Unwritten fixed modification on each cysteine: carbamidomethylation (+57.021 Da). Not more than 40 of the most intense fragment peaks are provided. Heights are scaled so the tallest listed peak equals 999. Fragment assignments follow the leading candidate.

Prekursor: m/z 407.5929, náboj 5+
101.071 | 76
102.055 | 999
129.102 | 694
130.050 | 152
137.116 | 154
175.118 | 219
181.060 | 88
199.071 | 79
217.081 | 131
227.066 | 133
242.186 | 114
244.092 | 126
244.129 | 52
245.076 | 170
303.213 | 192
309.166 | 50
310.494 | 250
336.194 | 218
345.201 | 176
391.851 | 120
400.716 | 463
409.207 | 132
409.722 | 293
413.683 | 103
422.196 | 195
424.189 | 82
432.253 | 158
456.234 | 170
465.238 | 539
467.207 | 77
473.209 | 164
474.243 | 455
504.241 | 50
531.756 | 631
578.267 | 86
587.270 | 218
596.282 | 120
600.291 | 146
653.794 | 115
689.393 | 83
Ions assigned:
- y1, 175.118
- y2, 303.213
- y3, 432.253
- y5, 689.393
- y5^2+, 345.201
- y6^2+, 409.722
- y7^2+, 474.243
- y8^2+, 531.756
- y9^2+, 596.282
- y10^2+, 653.794
- b2, 242.186
- b7^2+, 422.196
- y5-18^2+, 336.194
- y6-18^2+, 400.716
- y7-18^2+, 465.238
- y9-18^2+, 587.270
- b7-17^2+, 413.683
- DE-28 internal, 217.081
- DE-18 internal, 227.066
- DQ internal, 244.092
- KD internal, 244.129
- DE internal, 245.076
- immonium Q, 101.071
- immonium E, 102.055
Candidate peptides:
* LKDQDQDEDEEEKEKR [firm, 99%]
Mods: none
Molecular formula: C81H132N24O37
Theoretical neutral mass: 2032.9185 Da
Mass error: +4.7 ppm
Protein's organism: Homo sapiens
Order not shown by the fragments: L1-K2, D3-Q6, E12-K13

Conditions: Organism: Homo sapiens. Experimental condition: material: prostate tissue (FFPE radical prostatectomy); extract: whole cell protein extract, SAX fractionated; method: Super-SILAC spike-in reference, Q Exactive. Digestion protease: trypsin. Fragmentation = HCD.